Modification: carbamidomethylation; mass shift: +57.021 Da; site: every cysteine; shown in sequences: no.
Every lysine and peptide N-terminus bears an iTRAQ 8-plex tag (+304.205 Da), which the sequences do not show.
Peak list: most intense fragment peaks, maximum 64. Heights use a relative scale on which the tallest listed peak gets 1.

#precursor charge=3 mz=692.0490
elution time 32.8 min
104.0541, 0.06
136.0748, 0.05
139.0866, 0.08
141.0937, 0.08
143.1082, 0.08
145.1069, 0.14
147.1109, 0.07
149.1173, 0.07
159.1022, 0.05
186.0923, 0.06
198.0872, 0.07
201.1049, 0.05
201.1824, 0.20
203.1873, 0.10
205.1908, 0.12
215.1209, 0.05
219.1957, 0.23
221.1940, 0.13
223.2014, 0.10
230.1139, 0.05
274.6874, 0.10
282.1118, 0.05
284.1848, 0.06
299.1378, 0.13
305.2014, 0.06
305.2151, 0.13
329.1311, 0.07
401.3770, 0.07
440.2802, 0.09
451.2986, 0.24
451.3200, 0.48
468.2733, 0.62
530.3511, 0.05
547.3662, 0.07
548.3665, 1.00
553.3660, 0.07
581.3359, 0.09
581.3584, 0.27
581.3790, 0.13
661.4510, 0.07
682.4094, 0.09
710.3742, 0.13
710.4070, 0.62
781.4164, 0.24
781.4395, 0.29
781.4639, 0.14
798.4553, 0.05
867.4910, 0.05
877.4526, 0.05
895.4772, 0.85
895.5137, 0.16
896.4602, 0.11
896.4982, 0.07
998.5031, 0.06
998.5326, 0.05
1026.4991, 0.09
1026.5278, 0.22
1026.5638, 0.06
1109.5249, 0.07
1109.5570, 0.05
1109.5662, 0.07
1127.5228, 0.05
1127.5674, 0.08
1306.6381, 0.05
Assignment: YLEANMTQSALPK (0.99)
PTMs: only the fixed ones; Formula: C78[13C]14H152N22[15N]2O27S; Theoretical neutral mass: 2073.1390 Da; Error: -6.7 ppm; Intensity explained: 55%; Backbone bonds with an ion: 10 of 12; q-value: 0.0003; Protein match: Obg-like ATPase 1 (OLA1, A0ABI7ZCH6); Residues: 282-294; Protein's organism: Felis catus; Stretches of unproven order: Q8-A10
Ions assigned:
104.0541	immonium M
136.0748	immonium Y
230.1139	internal TQ
274.6874	y2^2
440.2802	a1
451.3200	y1
468.2733	b1
548.3665	y2
553.3660	a2
581.3359	y8-18^2
581.3584	b2
661.4510	y3
682.4094	a3
710.4070	b3
781.4395	b4
867.4910	a5
895.4772	b5
1026.5278	b6
1109.5570	b7-18
1127.5674	b7

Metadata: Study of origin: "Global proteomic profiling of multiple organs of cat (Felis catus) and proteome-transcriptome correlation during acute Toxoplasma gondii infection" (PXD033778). The analysed material came from Felis catus. Sample conditions: time: 7 days post-infection. Digestion: trypsin. Instrument: TripleTOF 5600.